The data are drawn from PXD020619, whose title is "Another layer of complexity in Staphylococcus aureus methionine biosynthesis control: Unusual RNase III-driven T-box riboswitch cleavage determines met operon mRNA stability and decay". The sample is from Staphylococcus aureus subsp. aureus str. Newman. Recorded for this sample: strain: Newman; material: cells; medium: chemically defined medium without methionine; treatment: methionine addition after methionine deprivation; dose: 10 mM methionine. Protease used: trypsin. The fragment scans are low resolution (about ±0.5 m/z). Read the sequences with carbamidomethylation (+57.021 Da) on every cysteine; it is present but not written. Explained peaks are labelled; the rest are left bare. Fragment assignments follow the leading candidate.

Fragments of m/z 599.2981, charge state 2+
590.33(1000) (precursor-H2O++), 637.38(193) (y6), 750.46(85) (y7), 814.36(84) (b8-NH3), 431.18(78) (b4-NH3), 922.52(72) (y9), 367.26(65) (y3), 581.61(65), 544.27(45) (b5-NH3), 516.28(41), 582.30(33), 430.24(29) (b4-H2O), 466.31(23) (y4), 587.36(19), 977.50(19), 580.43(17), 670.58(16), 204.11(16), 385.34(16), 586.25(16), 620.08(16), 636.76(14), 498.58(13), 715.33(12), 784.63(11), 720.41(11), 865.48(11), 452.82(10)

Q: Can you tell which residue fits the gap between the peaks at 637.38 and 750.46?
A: Peak-to-peak difference 113.08; matches leucine or isoleucine (L/I), residue mass 113.08.

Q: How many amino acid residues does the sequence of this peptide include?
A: Peptide length = 11 residues.

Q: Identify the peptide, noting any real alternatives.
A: QFGDLGNVYGK (very high, 99%)

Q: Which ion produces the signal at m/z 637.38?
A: The peak at m/z 637.38 is assigned to y6, which represents the last 6 residues (GNVYGK), charge 1+.